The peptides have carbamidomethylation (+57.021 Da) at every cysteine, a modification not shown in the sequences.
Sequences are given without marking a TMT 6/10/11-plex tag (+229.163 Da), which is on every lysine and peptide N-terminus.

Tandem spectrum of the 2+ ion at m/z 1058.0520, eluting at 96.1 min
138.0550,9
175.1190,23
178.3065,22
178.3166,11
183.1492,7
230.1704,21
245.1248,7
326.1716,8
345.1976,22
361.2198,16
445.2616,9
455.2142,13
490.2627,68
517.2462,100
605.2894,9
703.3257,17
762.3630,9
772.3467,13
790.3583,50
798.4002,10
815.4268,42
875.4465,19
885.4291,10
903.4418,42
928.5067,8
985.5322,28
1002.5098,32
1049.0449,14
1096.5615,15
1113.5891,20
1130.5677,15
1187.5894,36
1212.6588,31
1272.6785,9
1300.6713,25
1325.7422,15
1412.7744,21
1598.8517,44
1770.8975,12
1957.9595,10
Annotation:
m/z 175.1190: y1 +R
m/z 361.2198: y3 +VS
m/z 490.2627: y4 +E
m/z 605.2894: y5 +D
m/z 815.4268: y7 +PI
m/z 928.5067: y8 +L
m/z 985.5322: y9 +G
m/z 1113.5891: y10 +Q
m/z 1212.6588: y11 +V
m/z 1325.7422: y12 +I
m/z 1412.7744: y13 +S
m/z 1598.8517: y14 +W
m/z 1770.8975: y16 +GD
m/z 345.1976: b1 +N[+0.9840]
m/z 517.2462: b3 +GD
m/z 703.3257: b4 +W
m/z 790.3583: b5 +S
m/z 903.4418: b6 +I
m/z 1002.5098: b7 +V
m/z 1130.5677: b8 +Q
m/z 1187.5894: b9 +G
m/z 1300.6713: b10 +L
m/z 245.1248: y2-NH3
m/z 798.4002: y7-NH3
m/z 1096.5615: y10-NH3
m/z 772.3467: b5-H2O
m/z 885.4291: b6-H2O
m/z 762.3630: a5
m/z 875.4465: a6
m/z 1272.6785: a10
m/z 1049.0449: parent-H2O^2
m/z 326.1716: PID internal
m/z 455.2142: PIDE internal
m/z 230.1704: cleaved tag
Candidate peptides:
#1 N[+0.9840]GDWSIVQGLPIDEVSR: 0.99
Mods: deamidation on N1 | Molecular formula: C90[13C]4H148N23[15N]O31 | Calculated mass: 2114.0847 Da | Error: +2.2 ppm | Matched intensity: 92% | Bond coverage: 13 of 16 | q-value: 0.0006 | Residues whose order the peaks leave open: G2-D3, P11-I12, V15-S16

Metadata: The biological source of the sample is Arabidopsis thaliana. The proteins underwent trypsin digestion. MS instrument: Orbitrap Fusion Lumos | fragmentation: HCD.